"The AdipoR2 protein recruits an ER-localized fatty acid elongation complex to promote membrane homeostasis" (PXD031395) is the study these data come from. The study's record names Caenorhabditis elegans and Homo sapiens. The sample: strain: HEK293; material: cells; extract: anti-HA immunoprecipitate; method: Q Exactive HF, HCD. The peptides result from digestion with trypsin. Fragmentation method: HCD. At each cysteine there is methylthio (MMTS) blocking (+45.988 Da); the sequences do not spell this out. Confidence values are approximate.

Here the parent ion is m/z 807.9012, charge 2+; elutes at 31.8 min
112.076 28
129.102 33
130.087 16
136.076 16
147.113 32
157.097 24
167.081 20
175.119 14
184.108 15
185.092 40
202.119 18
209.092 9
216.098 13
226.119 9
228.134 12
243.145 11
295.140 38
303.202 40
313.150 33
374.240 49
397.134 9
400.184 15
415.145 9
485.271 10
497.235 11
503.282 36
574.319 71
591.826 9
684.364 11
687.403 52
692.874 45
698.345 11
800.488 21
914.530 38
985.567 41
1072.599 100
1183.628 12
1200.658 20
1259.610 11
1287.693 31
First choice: DDPSQSANLLAEAK[Formyl]K (good, 90%)
Formula: C67H111N19O27
Precursor mass error: -1.1 ppm
Explained intensity: 85%
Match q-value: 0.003
From protein: Immunoglobulin G-binding protein A (spa, P38507)
Protein's organism: Staphylococcus aureus
Order not shown by the fragments: none
Fragment assignments:
112.076 28 ?
129.102 33 y1-H2O
130.087 16 y1-NH3
136.076 16 ?
147.113 32 y1
157.097 24 internal PS-CO
167.081 20 internal PS-H2O
175.119 14 ?
184.108 15 ?
185.092 40 internal PS
202.119 18 ?
209.092 9 ?
216.098 13 internal SQ
226.119 9 ?
228.134 12 internal NL
243.145 11 ?
295.140 38 internal PSQ-H2O
303.202 40 y2
313.150 33 internal PSQ
374.240 49 y3
397.134 9 b4-H2O
400.184 15 internal PSQS
415.145 9 b4
485.271 10 y4-H2O
497.235 11 ?
503.282 36 y4
574.319 71 y5
591.826 9 y11-H2O²⁺
684.364 11 y13-NH3²⁺
687.403 52 y6
692.874 45 y13²⁺
698.345 11 ?
800.488 21 y7
914.530 38 y8
985.567 41 y9
1072.599 100 y10
1183.628 12 y11-NH3
1200.658 20 y11
1259.610 11 ?
1287.693 31 y12